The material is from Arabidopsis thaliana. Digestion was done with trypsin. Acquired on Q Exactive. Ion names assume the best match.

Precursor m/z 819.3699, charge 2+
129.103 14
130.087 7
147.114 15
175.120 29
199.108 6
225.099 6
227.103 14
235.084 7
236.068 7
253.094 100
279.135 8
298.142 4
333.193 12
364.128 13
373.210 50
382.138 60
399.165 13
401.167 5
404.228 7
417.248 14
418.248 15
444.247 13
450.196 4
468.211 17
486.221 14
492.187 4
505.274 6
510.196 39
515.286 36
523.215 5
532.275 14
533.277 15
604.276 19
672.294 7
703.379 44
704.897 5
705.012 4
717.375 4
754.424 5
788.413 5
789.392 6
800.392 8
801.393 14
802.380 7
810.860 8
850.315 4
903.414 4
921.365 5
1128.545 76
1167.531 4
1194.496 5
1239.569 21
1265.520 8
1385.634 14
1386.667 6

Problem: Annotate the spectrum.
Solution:
253.094	b2
1128.545	y10
382.138	b3
373.210	y3
510.196	b4
1239.569	y11-NH3
604.276	y5
147.114	y1
1385.634	y12
227.103	PE internal
129.103	y1-H2O
444.247	y4
364.128	b3-H2O
810.860	p-NH3++
1265.520	b11
130.087	y1-NH3
235.084	b2-H2O
225.099	a2
199.108	PE-CO internal
921.365	b8
1194.496	b10
903.414	y8
492.187	b4-H2O
298.142	APE internal

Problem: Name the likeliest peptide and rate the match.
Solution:
* DHEQPQDALC[Carbamidomethyl]APEK	0.99

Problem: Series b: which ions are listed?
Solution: b2, b3, b4, b8, b10 and b11.

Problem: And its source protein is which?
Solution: Beta-amylase 1, chloroplastic (BAM1, Q9LIR6), residues 445 to 458; the same sequence is also encoded elsewhere (other genes: 2).

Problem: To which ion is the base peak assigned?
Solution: The identity of the m/z 253.094 peak is b2: the first 2 residues (DH), charge 1+.